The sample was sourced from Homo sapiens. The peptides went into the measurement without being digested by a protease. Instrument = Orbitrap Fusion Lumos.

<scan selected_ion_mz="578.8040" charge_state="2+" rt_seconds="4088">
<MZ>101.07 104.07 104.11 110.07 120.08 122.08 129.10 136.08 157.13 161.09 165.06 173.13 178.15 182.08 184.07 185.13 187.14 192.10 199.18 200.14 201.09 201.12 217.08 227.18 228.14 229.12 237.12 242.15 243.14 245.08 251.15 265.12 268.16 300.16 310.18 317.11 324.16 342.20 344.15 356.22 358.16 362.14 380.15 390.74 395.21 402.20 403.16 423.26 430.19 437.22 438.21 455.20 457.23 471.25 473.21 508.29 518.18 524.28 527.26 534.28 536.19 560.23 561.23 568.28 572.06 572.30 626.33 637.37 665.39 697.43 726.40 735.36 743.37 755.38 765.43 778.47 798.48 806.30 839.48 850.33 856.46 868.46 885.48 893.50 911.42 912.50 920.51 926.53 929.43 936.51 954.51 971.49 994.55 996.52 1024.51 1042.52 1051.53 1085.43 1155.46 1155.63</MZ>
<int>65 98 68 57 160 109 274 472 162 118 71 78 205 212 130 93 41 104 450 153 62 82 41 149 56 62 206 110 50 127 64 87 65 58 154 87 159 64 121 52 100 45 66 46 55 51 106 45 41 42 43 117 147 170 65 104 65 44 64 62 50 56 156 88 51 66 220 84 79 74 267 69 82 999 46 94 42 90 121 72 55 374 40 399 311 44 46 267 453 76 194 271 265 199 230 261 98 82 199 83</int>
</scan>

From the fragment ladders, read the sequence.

At charge 2+, a precursor m/z of 578.8040 gives a neutral mass of 1155.593 Da.

From a start of one proton (1.007), the b ions read from the N-terminal end:
b2 251.15: +250.14 = possibly H + L/I (order not shown)
b4 527.26: +276.11 = possibly E + F (order not shown)
b5 626.33: +99.07 = V
b6 755.38: +129.05 = E
b7 868.46: +113.08 = L/I
b8 996.52: +128.06 = Q
Step from the final b ion to the whole peptide (MH+ - H2O): 142.07 = possibly A + A

Together the steps give [gap 250.14][gap 276.11]VELQ[gap 142.07], with each open stretch written as its mass. L is written for L/I.

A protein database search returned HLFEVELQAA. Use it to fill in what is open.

The gap of 250.14 is HL, calculated 250.143.
The gap of 276.11 is FE, calculated 276.111.
The gap of 142.07 is AA, calculated 142.074.
Peptide mass: 1155.592 Da (calculated).

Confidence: 99%
Fragment ions:
y2: 161.09
b2: 251.15
b4: 527.26
b5: 626.33
b6: 755.38
b7: 868.46
b8: 996.52
b9++: 534.28
immonium Q: 101.07
immonium H: 110.07
immonium F: 120.08
Another precursor seems to contribute: LADIYRELY (2+), giving y1 182.08, b2 185.13, b3 300.16, y5 743.37, y6 856.46, y7 971.49, y8 1042.52